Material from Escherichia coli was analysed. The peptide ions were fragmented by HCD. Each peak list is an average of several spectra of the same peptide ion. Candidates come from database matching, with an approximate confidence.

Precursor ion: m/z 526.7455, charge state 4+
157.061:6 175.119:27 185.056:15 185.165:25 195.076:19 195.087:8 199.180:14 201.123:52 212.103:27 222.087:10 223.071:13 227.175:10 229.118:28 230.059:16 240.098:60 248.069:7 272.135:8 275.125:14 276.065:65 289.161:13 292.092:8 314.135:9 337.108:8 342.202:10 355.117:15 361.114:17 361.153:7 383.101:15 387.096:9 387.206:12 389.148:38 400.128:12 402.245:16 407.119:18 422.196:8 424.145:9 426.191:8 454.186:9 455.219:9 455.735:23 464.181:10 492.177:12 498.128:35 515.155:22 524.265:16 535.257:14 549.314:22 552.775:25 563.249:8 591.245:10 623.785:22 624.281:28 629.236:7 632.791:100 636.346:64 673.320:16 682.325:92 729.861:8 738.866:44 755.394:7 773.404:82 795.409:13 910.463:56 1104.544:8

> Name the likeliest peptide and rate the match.
1. E(-18.01)QC(+57.02)DLLVC(+57.02)GHHHSFINR [0.99]

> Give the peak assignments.
175.119 is y1 | 195.087 is internal GH | 199.180 is internal LL-CO | 201.123 is internal DL-CO | 212.103 is a2 | 222.087 is b2-H2O | 223.071 is b2-NH3 | 227.175 is internal LL | 229.118 is internal DL | 240.098 is b2 | 248.069 is internal C(+57.02)D-CO | 272.135 is y2-NH3 | 275.125 is internal HH | 276.065 is internal C(+57.02)D | 289.161 is y2 | 342.202 is internal DLL | 355.117 is internal C(+57.02)GH | 383.101 is b3-NH3 | 387.206 is y6++ | 389.148 is internal C(+57.02)DL | 400.128 is b3 | 402.245 is y3 | 422.196 is y10+++ | 454.186 is internal VC(+57.02)GH | 455.219 is y11+++ | 455.735 is y7++ | 492.177 is internal C(+57.02)GHH | 498.128 is b4-NH3 | 515.155 is b4 | 524.265 is y8++ | 549.314 is y4 | 552.775 is y9++ | 623.785 is y10-H2O++ | 624.281 is y10-NH3++ | 632.791 is y10++ | 636.346 is y5 | 673.320 is y11-H2O++ | 682.325 is y11++ | 729.861 is y12-H2O++ | 738.866 is y12++ | 755.394 is y6-H2O | 773.404 is y6 | 795.409 is y13++ | 910.463 is y7 | 1104.544 is y9

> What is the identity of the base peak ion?
Assignment for m/z 632.791: y10++, i.e. the last 10 residues (CGHHHSFINR), charge 2+.